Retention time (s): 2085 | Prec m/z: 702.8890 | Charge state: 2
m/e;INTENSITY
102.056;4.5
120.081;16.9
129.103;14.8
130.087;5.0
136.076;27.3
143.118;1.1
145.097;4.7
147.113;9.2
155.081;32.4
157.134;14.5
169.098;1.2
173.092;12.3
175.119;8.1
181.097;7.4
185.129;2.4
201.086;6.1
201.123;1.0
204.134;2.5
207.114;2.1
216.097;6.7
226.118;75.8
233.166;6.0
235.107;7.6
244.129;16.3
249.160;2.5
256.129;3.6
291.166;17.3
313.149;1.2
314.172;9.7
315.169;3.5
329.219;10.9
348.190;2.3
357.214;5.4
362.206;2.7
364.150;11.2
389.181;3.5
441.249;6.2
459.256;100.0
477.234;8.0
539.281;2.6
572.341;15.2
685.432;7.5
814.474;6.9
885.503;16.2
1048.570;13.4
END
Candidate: ATAIYAELLPASGK (confidence 99%)
Mods: none
Formula: C64H105N15O20
Monoisotopic mass: 1403.7660 Da
Precursor mass error: -1.8 ppm
Share of listed intensity explained: 90%
Bond coverage: 12 of 13
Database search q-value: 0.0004
Measured neutral mass: 1403.763 Da
Order not shown by the fragments: A1-T2
Annotated peaks:
* 102.056 = immonium E
* 129.103 = y1-H2O
* 130.087 = y1-NH3
* 136.076 = immonium Y
* 145.097 = a2
* 147.113 = y1
* 155.081 = b2-H2O
* 157.134 = AI-CO internal
* 169.098 = PA internal
* 173.092 = b2
* 185.129 = AI internal
* 201.086 = AE internal
* 204.134 = y2
* 207.114 = YA-CO internal
* 216.097 = ASG internal
* 226.118 = b3-H2O
* 235.107 = YA internal
* 244.129 = b3
* 256.129 = PAS internal
* 291.166 = y3
* 313.149 = PASG internal
* 314.172 = AEL internal
* 329.219 = a4
* 348.190 = AIY internal
* 357.214 = b4
* 362.206 = y4
* 364.150 = YAE internal
* 441.249 = y5-H2O
* 459.256 = y5
* 477.234 = IYAE internal
* 572.341 = y6
* 685.432 = y7
* 814.474 = y8
* 885.503 = y9
* 1048.570 = y10

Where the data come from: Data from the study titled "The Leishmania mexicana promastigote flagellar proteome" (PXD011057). Sample origin: Leishmania mexicana MHOM/GT/2001/U1103. The study defines the protein composition of the Leishmania mexicana promastigote flagellum. Promastigotes were deflagellated by calcium shock and mechanical shearing; isolated flagella and deflagellated cell bodies were each split into detergent-soluble and detergent-insoluble fractions, and the four fractions were compared by label-free spectral index quantitation (SINQ) to find proteins enriched in each. Sample conditions: run type: fraction series; time: promastigote stage; material: deflagellated cell bodies; extract: detergent-soluble (1% octylglucoside supernatant); fraction: gel slice 3. enzyme=trypsin. Spectra from Q Exactive.